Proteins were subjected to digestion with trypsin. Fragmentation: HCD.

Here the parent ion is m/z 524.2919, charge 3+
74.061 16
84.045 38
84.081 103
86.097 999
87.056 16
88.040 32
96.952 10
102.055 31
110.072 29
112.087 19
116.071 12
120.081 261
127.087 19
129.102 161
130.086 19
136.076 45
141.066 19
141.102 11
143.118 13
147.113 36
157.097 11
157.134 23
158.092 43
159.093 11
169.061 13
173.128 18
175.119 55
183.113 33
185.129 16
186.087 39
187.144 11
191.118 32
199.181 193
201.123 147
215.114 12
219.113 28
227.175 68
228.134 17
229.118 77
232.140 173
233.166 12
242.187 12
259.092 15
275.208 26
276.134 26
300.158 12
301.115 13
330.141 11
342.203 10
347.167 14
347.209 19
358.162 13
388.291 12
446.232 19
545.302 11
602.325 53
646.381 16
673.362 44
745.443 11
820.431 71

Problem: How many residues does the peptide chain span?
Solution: Length: 14 residues.

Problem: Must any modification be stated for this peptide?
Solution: None to report.

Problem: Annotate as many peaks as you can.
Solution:
- y1, 147.11
- y1^2+, 74.06
- y2, 275.21
- y3, 388.29
- y5, 646.38
- y6, 745.44
- b2, 229.12
- b3, 342.20
- y1-H2O, 129.10
- y1-NH3, 130.09
- a2, 201.12
- int. IA-CO, 157.13
- int. AN-CO, 158.09
- int. IA, 185.13
- int. AN, 186.09
- int. IK, 242.19
- int. EE, 259.09
- int. NAD, 301.12
- int. VEE, 358.16
- immonium E-H2O, 84.05
- immonium K-NH3, 84.08
- immonium L/I, 86.10
- immonium N, 87.06
- immonium D, 88.04
- immonium E, 102.06

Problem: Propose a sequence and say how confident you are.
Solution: IDIANADLVEEIKK
Estimated probability: 0.90
Probable second peptide in the scan: LLFAGVVDGR/2 at m/z 523.80, with y1 175.12, b2 227.18, y2 232.14, y3 347.17, y4 446.23, y5 545.30, y6 602.33, y7 673.36, y8 820.43